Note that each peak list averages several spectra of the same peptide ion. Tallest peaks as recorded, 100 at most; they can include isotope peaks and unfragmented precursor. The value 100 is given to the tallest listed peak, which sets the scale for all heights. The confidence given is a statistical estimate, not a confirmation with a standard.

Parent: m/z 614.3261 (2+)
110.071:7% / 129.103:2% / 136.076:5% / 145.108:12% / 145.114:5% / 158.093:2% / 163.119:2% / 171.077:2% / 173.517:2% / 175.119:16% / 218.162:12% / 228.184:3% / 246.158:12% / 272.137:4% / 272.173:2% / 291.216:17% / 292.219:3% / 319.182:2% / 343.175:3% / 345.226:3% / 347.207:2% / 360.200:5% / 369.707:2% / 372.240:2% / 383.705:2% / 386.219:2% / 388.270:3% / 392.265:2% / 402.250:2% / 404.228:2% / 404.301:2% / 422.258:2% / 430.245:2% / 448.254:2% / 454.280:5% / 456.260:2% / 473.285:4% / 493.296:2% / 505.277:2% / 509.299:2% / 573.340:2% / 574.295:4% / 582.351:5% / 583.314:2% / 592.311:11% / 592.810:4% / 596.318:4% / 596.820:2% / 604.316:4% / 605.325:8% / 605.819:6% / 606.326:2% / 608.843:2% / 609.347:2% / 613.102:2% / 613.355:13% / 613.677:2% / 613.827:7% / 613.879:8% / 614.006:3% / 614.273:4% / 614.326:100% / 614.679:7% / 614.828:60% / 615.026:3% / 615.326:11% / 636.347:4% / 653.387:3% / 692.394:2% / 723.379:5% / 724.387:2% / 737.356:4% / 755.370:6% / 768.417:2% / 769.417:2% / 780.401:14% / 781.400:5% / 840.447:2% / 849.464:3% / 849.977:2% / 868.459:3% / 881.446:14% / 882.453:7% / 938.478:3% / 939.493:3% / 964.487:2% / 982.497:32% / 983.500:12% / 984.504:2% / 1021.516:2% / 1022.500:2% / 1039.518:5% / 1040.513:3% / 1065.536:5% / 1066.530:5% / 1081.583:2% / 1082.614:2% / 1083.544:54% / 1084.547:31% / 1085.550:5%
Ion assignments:
175.119 y1+ +R
360.200 y3+ +AN
473.285 y4+ +I
636.347 y5+ +Y
723.379 y6+ +S
780.401 y7+ +G
881.446 y8+ +T
982.497 y9+ +T
246.158 b1+ +[iTRAQ4plex]-T
347.207 b2+ +T
448.254 b3+ +T
505.277 b4+ +G
592.311 b5+ +S
755.370 b6+ +Y
868.459 b7+ +I
939.493 b8+ +A
158.093 y1-NH3+
272.137 y2-NH3+
343.175 y3-NH3+
456.260 y4-NH3+
964.487 y9-H2O+
430.245 b3-H2O+
574.295 b5-H2O+
737.356 b6-H2O+
218.162 a1+
605.325 precursor-H2O++
605.819 precursor-NH3++
614.326 precursor++
136.076 imm. Y
145.108 tag ion
606.326 precursor-NH3++ 13C
614.828 precursor++ 13C
615.326 precursor++ 13C2
724.387 y6+ 13C
781.400 y7+ 13C
882.453 y8+ 13C
983.500 y9+ 13C
984.504 y9+ 13C2
Candidate: [iTRAQ4plex]-TTTGSYIANR
Probability: 99%
Molecular formula: C49[13C]3H86N15[15N]O18
Monoisotopic mass: 1226.6377 Da
Order not shown by the fragments: none

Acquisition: Material from Plasmodium falciparum was analysed. The peptide ions were fragmented by HCD.